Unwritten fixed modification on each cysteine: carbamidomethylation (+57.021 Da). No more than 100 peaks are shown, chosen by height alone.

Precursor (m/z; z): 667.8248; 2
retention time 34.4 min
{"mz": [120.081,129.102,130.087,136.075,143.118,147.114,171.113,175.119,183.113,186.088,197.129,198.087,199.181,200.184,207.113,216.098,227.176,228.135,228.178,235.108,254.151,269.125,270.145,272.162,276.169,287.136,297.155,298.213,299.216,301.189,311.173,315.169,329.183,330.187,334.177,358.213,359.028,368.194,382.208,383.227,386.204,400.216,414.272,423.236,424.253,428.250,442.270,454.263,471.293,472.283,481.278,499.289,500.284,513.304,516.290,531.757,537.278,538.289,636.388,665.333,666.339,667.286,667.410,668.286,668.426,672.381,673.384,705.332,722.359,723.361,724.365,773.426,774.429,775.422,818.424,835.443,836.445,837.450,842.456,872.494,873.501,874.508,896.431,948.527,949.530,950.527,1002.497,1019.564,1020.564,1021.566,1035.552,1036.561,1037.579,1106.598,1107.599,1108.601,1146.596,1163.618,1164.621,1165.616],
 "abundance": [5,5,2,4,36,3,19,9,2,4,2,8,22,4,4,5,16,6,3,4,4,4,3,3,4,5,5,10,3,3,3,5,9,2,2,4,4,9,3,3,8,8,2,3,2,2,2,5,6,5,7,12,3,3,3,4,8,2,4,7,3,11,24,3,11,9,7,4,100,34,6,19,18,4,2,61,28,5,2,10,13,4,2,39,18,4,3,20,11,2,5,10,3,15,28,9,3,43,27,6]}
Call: GQFCLQEPDLK 90%
Mods: only the fixed ones
Chemical formula: C58H91N15O19S
Precursor mass error: +1.1 ppm
Explained intensity: 4%
Bonds covered: 5 of 10
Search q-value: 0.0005
Stretches of unproven order: G1-Q2, L5-E7, P8-L10
Explained peaks:
y4-H2O: 454.263
immonium F: 120.081
y1-H2O: 129.102
y4: 472.283
b2: 186.088
y8: 1002.497
y1: 147.114
y7: 842.456
y1-NH3: 130.087

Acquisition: Proteins were digested with trypsin. Acquisition details: instrument LTQ Orbitrap Elite, fragmentation HCD.